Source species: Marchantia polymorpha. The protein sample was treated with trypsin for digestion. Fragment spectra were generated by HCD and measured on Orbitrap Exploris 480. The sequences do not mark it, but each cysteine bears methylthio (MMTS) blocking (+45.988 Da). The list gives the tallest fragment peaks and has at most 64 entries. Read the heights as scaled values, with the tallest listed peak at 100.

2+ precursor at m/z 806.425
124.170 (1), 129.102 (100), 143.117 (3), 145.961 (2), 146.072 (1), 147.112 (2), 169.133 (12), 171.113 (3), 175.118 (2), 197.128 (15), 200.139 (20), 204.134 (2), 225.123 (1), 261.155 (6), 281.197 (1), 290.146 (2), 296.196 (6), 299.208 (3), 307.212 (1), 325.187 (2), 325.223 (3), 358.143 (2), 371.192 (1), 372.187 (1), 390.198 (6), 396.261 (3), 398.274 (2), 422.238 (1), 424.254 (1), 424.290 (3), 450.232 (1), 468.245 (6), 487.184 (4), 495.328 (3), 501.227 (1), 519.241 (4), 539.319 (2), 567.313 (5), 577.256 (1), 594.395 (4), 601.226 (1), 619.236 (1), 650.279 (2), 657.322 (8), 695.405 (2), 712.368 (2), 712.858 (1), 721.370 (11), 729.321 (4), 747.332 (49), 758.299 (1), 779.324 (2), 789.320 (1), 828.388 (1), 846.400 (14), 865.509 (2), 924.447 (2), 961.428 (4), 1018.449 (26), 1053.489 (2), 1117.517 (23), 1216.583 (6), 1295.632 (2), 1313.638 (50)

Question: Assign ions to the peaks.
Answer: 129.102 y1-18 | 143.117 a2 | 147.112 y1 | 169.133 int. PV-28 | 171.113 b2 | 197.128 int. PV | 200.139 int. AK | 204.134 y2 | 261.155 y3 | 281.197 b3-18 | 296.196 int. PVV | 299.208 b3 | 325.223 int. KPV | 358.143 int. PME | 371.192 int. VVGD | 372.187 y4-18 | 390.198 y4 | 396.261 b4 | 424.254 b9-18(2+) | 424.290 int. KPVV | 468.245 int. PVVGD | 487.184 int. PMEE | 495.328 b5 | 501.227 y5-18 | 519.241 y5 | 567.313 int. PVVGDV | 594.395 b6 | 601.226 int. PMEEGG | 650.279 y6 | 657.322 y13(2+) | 712.368 y14-18(2+) | 712.858 y14-17(2+) | 721.370 y14(2+) | 729.321 y7-18 | 747.332 y7 | 828.388 y8-18 | 846.400 y8 | 865.509 b9 | 961.428 y9 | 1018.449 y10 | 1117.517 y11 | 1216.583 y12 | 1295.632 y13-18 | 1313.638 y13

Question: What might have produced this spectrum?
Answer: VAKPVVGDVPMEEGGK [99%]

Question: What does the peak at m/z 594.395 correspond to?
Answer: That's b6 at m/z 594.395, in other words the first 6 residues (VAKPVV), charge 1+.

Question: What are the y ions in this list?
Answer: y1, y2, y3, y4, y5, y6, y7, y8, y9, y10, y11, y12, y13 and y14.

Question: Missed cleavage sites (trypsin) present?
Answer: No.